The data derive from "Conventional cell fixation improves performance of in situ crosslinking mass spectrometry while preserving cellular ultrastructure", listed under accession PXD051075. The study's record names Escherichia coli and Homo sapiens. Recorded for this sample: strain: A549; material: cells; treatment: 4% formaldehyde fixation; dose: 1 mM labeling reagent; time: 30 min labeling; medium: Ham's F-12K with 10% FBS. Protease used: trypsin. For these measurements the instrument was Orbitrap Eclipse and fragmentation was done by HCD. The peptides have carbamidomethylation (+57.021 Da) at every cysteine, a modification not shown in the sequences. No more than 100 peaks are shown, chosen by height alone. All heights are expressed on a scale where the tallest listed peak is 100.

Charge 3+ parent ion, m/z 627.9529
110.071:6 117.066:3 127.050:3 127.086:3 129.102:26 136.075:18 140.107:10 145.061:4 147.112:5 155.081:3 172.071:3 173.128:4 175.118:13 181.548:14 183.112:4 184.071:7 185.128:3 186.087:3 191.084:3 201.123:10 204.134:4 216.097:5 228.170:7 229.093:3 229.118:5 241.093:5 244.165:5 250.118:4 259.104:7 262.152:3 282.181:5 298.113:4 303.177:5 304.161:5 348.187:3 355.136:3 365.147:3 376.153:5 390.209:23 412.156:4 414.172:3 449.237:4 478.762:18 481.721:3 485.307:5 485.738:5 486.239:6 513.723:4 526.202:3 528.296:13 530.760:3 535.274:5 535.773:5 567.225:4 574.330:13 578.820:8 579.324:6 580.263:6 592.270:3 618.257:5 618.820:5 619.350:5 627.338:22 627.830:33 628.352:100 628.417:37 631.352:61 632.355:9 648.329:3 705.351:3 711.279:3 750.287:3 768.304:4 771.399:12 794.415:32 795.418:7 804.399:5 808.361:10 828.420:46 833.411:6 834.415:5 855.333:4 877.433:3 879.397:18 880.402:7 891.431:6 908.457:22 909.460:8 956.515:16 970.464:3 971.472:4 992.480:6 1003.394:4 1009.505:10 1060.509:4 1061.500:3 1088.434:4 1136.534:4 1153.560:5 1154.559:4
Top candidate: GSGGGGGGGGQGSTNYGK[Propionyl]SQR 90%
Molecular formula: C73H116N28O31
Intensity explained: 35%
Backbone bonds with an ion: 11 of 20
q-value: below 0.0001
Precursor neutral mass: 1880.837 Da
Annotation: 117.066 [a2], 127.050 [b2-18], 136.075 [immonium Y], 145.061 [b2], 172.071 [int GGG], 175.118 [y1], 184.071 [b3-18], 186.087 [int GQ], 216.097 [int TN], 229.093 [int GGGG], 241.093 [b4-18], 259.104 [b4], 298.113 [b5-18], 303.177 [y2], 355.136 [b6-18], 390.209 [y3], 412.156 [b7-18], 526.202 [b9-18], 574.330 [y4], 631.352 [y5], 632.355 [y5 13C], 711.279 [b11-18], 768.304 [b12-18], 794.415 [y6], 795.418 [y6 13C], 855.333 [b13-18], 891.431 [y7-17], 908.457 [y7], 909.460 [y7 13C], 992.480 [y8-17], 1009.505 [y8], 1088.434 [b15], 1136.534 [y10-17], 1153.560 [y10], 1154.559 [y10 13C]